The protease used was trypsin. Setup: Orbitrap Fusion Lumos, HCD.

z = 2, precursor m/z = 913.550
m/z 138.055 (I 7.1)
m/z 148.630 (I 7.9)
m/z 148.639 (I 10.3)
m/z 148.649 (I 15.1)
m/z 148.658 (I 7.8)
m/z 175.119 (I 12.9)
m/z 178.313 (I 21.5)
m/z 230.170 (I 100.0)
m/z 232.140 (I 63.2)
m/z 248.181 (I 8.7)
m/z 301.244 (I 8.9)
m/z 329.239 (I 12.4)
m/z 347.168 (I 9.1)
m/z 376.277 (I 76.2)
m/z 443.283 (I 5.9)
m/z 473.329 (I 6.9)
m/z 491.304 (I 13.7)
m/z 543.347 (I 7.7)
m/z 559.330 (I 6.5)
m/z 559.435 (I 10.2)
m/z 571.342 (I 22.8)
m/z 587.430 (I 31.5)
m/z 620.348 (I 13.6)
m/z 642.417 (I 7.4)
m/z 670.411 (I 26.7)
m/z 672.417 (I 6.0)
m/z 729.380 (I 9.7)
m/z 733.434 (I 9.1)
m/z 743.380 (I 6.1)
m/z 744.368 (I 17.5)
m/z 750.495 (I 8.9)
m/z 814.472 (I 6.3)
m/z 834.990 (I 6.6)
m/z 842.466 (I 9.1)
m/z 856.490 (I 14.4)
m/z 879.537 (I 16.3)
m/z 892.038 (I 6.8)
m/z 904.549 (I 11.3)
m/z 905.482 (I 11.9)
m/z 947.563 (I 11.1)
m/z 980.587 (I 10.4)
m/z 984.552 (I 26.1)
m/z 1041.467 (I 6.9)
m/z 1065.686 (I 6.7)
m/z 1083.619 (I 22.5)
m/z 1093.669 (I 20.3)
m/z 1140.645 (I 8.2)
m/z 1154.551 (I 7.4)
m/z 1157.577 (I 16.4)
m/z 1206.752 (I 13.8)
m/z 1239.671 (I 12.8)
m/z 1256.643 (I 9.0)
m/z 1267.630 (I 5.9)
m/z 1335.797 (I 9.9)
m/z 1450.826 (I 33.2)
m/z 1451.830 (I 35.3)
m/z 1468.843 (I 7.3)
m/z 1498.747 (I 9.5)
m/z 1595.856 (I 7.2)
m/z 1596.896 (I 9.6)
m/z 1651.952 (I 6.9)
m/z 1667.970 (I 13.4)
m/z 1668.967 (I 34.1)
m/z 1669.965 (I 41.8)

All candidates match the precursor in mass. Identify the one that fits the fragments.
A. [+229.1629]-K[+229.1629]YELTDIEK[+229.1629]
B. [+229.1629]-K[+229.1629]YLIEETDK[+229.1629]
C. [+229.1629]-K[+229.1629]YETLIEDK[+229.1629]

Answer: C, [+229.1629]-K[+229.1629]YETLIEDK[+229.1629]. The counts of b and y ions that match are 10 for A, 8 for B and 14 for C.

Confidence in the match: secure
Labelled peaks: 230.170: tag ion; 376.277: y1; 491.304: y2; 559.435: a1; 587.430: b1; 620.348: y3; 733.434: y4; 750.495: b2; 879.537: b3; 904.549: prec-H2O++; 947.563: y6; 980.587: b4; 1093.669: b5; 1206.752: b6; 1239.671: y8; 1335.797: b7; 1450.826: b8; 1451.830: b8 iso1
Further peaks fit a co-eluting peptide: [+229.1629]-DTIILAGAEYGSGSSR (2+, m/z 913.48): 175.119: y1; 559.330: b3; 672.417: b4; 1041.467: y11; 1154.551: y12; 1267.630: y13